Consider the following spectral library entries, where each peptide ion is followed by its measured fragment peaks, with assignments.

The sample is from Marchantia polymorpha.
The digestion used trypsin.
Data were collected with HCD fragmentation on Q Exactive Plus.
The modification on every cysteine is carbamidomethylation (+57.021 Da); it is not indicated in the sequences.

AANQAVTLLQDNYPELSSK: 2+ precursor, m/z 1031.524
143.081, 7 b2
147.113, 8 y1
234.144, 16 y2
243.108, 27 NQ internal
257.124, 13 b3
274.150, 13
297.119, 7
314.145, 20 ANQ internal
321.176, 35 y3
368.155, 12 b4-NH3
385.182, 24 b4
411.197, 9
422.165, 15
434.260, 15 y4
439.189, 17 b5-NH3
456.219, 39 b5
510.267, 9
521.242, 8
538.261, 15 b6-NH3
555.286, 19 b6
638.325, 8 b7-H2O
652.341, 11
656.337, 8 b7
660.355, 100 y6
734.381, 8
751.409, 13 b8-H2O
752.399, 11 b8-NH3
769.420, 10 b8
823.422, 15 y7
882.507, 7 b9
937.461, 18 y8
1052.486, 27 y9
1163.521, 19 y10-NH3
1180.548, 38 y10
1293.630, 54 y11
1406.717, 26 y12
1507.761, 60 y13
1551.846, 24
1606.830, 26 y14
1677.869, 11 y15
Confidence: high, 99%

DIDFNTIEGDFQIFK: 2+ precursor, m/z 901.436
120.080, 32 immonium F
129.102, 10 y1-H2O
130.086, 7 y1-NH3
147.112, 18 y1
201.122, 97 a2
216.097, 15 NT internal
229.117, 53 b2
235.106, 21 DF-CO internal
262.118, 10 FN internal
263.100, 16 DF internal
276.132, 8 FQ internal
294.180, 37 y2
326.132, 7 b3-H2O
344.143, 100 b3
377.142, 14 DFN internal
407.264, 22 y3
448.179, 7 GDFQ internal
460.179, 14
463.215, 7 a4
478.190, 13 DFNT internal
491.212, 9 b4
535.322, 10 y4
561.261, 7
573.261, 10
577.222, 9
682.389, 27 y5
688.289, 18 b6-H2O
689.277, 9 b6-NH3
690.304, 13
706.300, 15 b6
816.822, 15
854.436, 57 y7
965.462, 13 y8-H2O
983.478, 85 y8
1096.563, 45 y9
1197.609, 38 y10
1294.632, 10 y11-NH3
1311.654, 35 y11
1459.702, 7
1573.760, 9
Confidence: high, 99%

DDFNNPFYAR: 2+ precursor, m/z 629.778
120.081, 85 immonium F
129.102, 5
136.075, 5 immonium Y
143.117, 6
147.112, 5
171.112, 5
175.119, 17 y1
185.055, 11
201.123, 7
203.066, 8 a2
217.135, 6 PF-CO internal
231.061, 15 b2
235.107, 5 YA internal
244.165, 5
245.093, 3
245.129, 5 PF internal
246.155, 19 y2
262.118, 13 FN internal
283.056, 5
327.173, 5 y5 2+
359.134, 5
360.118, 4 b3-H2O
367.168, 14
378.127, 6 b3
409.219, 18 y3
492.171, 4 b4
497.725, 6
556.287, 12 y4
572.158, 4
589.186, 5 b5-NH3
621.276, 4
636.316, 4 y5-NH3
653.339, 100 y5
767.382, 30 y6
864.396, 5 y7-NH3
868.485, 5
881.424, 29 y7
892.385, 4
1028.490, 6 y8
1154.492, 5
Confidence: high, 99%

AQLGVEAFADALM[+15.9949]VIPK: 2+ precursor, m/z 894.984
129.102, 11 y1-H2O
147.112, 9 y1
183.076, 23 b2-NH3
200.102, 100 b2
226.154, 8 y2-H2O
244.165, 73 y2
254.149, 7
270.181, 10 LGV internal
313.187, 15 b3
327.165, 7
341.217, 8
353.180, 11 b4-NH3
353.218, 9
357.249, 14 y3
370.208, 20 b4
381.213, 13
399.223, 9 LGVE internal
424.257, 8
441.282, 15 a5
452.249, 8 b5-NH3
469.278, 14 b5
470.263, 6
581.292, 7 b6-NH3
598.315, 7 b6
603.354, 7 y5
617.298, 8
669.356, 7 b7
787.475, 9 y7
902.498, 15 y8
909.540, 7 y9-CH4SO
964.436, 7
973.536, 25 y9
1056.611, 9 y10-CH4SO
1120.606, 29 y10
1191.641, 27 y11
1256.680, 13 y12-CH4SO
1320.683, 36 y12
1412.770, 7 y14-CH4SO
1476.776, 18 y14
1589.842, 7
Confidence: high, 99%

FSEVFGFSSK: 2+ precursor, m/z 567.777
102.055, 9 immonium E
120.081, 100 immonium F
129.102, 5 y1-H2O
130.086, 4 y1-NH3
141.102, 4
147.113, 6 y1
162.091, 8
169.097, 8
169.133, 4
183.112, 3
189.086, 5 SE-CO internal
197.127, 5
199.071, 5 SE-H2O internal
201.123, 5
207.112, 30 a2
217.080, 5 SE internal
217.097, 15 b2-H2O
234.144, 6 y2
235.107, 15 b2
244.165, 5
268.165, 11
310.211, 4
316.148, 4 SEV internal
321.176, 14 y3
346.139, 18 b3-H2O
353.253, 4
364.150, 9 b3
381.248, 5
468.244, 6 y4
493.274, 5
525.266, 21 y5
672.333, 39 y6
685.886, 4
754.444, 21
771.402, 19 y7
867.527, 4
882.432, 4 y8-H2O
900.444, 19 y8
969.466, 3 y9-H2O
987.475, 19 y9
Confidence: high, 99%

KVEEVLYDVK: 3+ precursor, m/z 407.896
102.055, 9 immonium E
120.081, 45
129.102, 71 y1-H2O
130.086, 37 y1-NH3
136.075, 61 immonium Y
143.118, 17
147.113, 100 y1
171.112, 19
183.149, 27
213.123, 9
228.170, 15 b2
233.164, 15
246.181, 99 y2
249.160, 16 LY-CO internal
259.091, 10 EE internal
260.196, 9
277.154, 9 LY internal
279.096, 28 YD internal
288.202, 11
339.201, 9 b3-H2O
357.211, 13 b3
358.160, 26 VEE internal
361.208, 36 y3
367.197, 22
392.179, 26 LYD internal
440.249, 10
458.259, 8 a4
468.243, 10 b4-H2O
486.256, 41 b4
496.239, 11
524.270, 89 y4
539.315, 11
557.326, 20 a5
567.312, 14 b5-H2O
585.324, 52 b5
637.354, 40 y5
643.304, 11
644.310, 26
700.327, 29
701.332, 100
Confidence: high, 99%